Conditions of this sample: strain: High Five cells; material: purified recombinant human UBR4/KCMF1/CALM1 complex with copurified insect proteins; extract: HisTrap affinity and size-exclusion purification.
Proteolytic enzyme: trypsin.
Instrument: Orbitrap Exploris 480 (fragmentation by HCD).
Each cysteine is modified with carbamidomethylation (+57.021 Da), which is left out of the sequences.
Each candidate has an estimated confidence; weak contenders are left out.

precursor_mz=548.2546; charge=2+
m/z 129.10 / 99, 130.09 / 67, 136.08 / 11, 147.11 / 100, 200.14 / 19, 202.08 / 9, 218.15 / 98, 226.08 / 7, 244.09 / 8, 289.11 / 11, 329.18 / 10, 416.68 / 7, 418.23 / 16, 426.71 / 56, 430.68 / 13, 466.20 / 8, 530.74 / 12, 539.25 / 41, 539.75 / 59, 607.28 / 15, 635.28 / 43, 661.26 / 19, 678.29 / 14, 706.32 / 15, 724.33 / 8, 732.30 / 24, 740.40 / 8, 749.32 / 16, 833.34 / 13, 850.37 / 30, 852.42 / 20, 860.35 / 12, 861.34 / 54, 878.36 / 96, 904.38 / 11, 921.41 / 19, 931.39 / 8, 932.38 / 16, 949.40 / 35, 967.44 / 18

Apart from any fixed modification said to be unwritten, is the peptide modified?
Nope.

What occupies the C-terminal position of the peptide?
Lysine, i.e. K.

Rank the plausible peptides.
#1 QDYRDAEAK	confident

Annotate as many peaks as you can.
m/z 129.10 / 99 [y1-H2O], 130.09 / 67 [y1-NH3], 136.08 / 11 [imm(Y)], 147.11 / 100 [y1], 200.14 / 19 [y2-H2O], 202.08 / 9 [unassigned], 218.15 / 98 [y2], 226.08 / 7 [b2-H2O], 244.09 / 8 [b2], 289.11 / 11 [unassigned], 329.18 / 10 [y3-H2O], 416.68 / 7 [unassigned], 418.23 / 16 [y4], 426.71 / 56 [y7++], 430.68 / 13 [b7-H2O++], 466.20 / 8 [b8-H2O++], 530.74 / 12 [unassigned], 539.25 / 41 [precursor-H2O++], 539.75 / 59 [precursor-NH3++], 607.28 / 15 [unassigned], 635.28 / 43 [unassigned], 661.26 / 19 [b5-NH3], 678.29 / 14 [b5], 706.32 / 15 [unassigned], 724.33 / 8 [unassigned], 732.30 / 24 [b6-NH3], 740.40 / 8 [unassigned], 749.32 / 16 [b6], 833.34 / 13 [unassigned], 850.37 / 30 [a7], 852.42 / 20 [y7], 860.35 / 12 [b7-H2O], 861.34 / 54 [b7-NH3], 878.36 / 96 [b7], 904.38 / 11 [unassigned], 921.41 / 19 [a8], 931.39 / 8 [b8-H2O], 932.38 / 16 [b8-NH3], 949.40 / 35 [b8], 967.44 / 18 [y8]

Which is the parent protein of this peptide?
Ataxin-2-like protein (LOC113495904, A0A7E5VQT9), residues 213 to 221.

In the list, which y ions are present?
y1, y2, y4, y7 and y8.